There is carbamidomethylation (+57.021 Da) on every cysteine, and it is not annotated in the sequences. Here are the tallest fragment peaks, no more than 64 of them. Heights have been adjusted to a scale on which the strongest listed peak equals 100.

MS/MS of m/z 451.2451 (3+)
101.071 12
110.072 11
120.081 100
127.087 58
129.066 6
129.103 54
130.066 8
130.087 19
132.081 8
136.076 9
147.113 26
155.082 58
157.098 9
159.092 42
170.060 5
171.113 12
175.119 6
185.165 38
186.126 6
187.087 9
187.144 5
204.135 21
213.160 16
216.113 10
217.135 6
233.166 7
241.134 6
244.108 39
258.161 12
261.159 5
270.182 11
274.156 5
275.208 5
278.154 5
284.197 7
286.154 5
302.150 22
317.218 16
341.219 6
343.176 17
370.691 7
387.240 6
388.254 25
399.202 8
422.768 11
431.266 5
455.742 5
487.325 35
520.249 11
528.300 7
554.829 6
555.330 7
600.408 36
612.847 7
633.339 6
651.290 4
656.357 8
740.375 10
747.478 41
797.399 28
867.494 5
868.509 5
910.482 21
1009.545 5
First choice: VGWVLGPDHIMK
Assignment confidence: very strong
Other possibilities: none
Modifications: none | Theoretical neutral mass: 1350.7118 Da | Mass error: +1.2 ppm | Precursor neutral mass: 1350.713 Da | Order taken from the database: V1-G2, P7-D8, H9-I10
Marked peaks:
101.071 12 unknown
110.072 11 imm H
120.081 100 unknown
127.087 58 unknown
129.066 6 unknown
129.103 54 a2
130.066 8 unknown
130.087 19 y1-NH3
132.081 8 unknown
136.076 9 unknown
147.113 26 y1
155.082 58 unknown
157.098 9 b2
159.092 42 imm W
170.060 5 unknown
171.113 12 unknown
175.119 6 unknown
185.165 38 unknown
186.126 6 unknown
187.087 9 unknown
187.144 5 unknown
204.135 21 unknown
213.160 16 unknown
216.113 10 unknown
217.135 6 unknown
233.166 7 unknown
241.134 6 unknown
244.108 39 unknown
258.161 12 unknown
261.159 5 unknown
270.182 11 internal VLG
274.156 5 unknown
275.208 5 unknown
278.154 5 y2
284.197 7 unknown
286.154 5 unknown
302.150 22 unknown
317.218 16 unknown
341.219 6 unknown
343.176 17 b3
370.691 7 y6 2+
387.240 6 unknown
388.254 25 unknown
399.202 8 y7 2+
422.768 11 unknown
431.266 5 unknown
455.742 5 y8 2+
487.325 35 unknown
520.249 11 unknown
528.300 7 y4
554.829 6 unknown
555.330 7 b5
600.408 36 unknown
612.847 7 unknown
633.339 6 unknown
651.290 4 unknown
656.357 8 unknown
740.375 10 y6
747.478 41 unknown
797.399 28 y7
867.494 5 unknown
868.509 5 unknown
910.482 21 y8
1009.545 5 y9
Likely interfering peptide: GPFLVALGK, charge 2, m/z 451.28; its peaks: b2 155.082, y2 204.135, b3 302.150, y3 317.218, y4 388.254, y5 487.325, y6 600.408, y7 747.478

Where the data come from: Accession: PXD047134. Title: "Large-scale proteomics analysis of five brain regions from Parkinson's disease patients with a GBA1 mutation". Sample species: Homo sapiens. Sample conditions: material: brain tissue; clinical group: idiopathic Parkinson's disease. The digest was prepared with trypsin. Recorded with HCD fragmentation (instrument: Q Exactive HF).